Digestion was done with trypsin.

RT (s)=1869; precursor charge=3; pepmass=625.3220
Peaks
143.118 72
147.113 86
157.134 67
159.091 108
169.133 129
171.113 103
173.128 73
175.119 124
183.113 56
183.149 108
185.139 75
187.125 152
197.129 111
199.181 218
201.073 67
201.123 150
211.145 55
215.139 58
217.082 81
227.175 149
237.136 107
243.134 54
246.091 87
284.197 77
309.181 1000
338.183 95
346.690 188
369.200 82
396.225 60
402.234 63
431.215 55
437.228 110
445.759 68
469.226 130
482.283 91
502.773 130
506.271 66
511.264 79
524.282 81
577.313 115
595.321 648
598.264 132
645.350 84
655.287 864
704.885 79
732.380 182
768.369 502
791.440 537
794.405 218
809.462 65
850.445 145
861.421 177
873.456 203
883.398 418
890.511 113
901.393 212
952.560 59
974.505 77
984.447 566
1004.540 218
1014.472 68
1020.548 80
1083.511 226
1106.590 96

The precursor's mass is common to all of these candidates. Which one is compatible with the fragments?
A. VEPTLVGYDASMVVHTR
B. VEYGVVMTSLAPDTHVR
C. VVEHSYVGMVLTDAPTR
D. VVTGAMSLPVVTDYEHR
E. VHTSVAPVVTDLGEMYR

Option: E; peptide: VHTSVAPVVTDLGEMYR. Number of matched b and y ions: 1 for A, 1 for B, 1 for C, 1 for D and 18 for E.

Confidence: very strong
Assigned peaks: y5 = 655.287 | b6 = 595.321 | y8 = 984.447 | b8 = 791.440 | y6 = 768.369 | y7 = 883.398 | y9 = 1083.511 | b7^2 = 346.690 | internal VT = 201.123 | y4 = 598.264 | y3 = 469.226 | internal PV-CO = 169.133 | y1 = 175.119 | b6-H2O = 577.313 | b9 = 890.511 | internal PV = 197.129 | b2 = 237.136 | internal VA = 171.113 | b11 = 1106.590 | b3 = 338.183 | internal TD = 217.082 | b5 = 524.282 | internal VT-CO = 173.128 | internal VA-CO = 143.118 | b9^2 = 445.759 | b5-H2O = 506.271 | b8^2 = 396.225 | internal VT-H2O = 183.113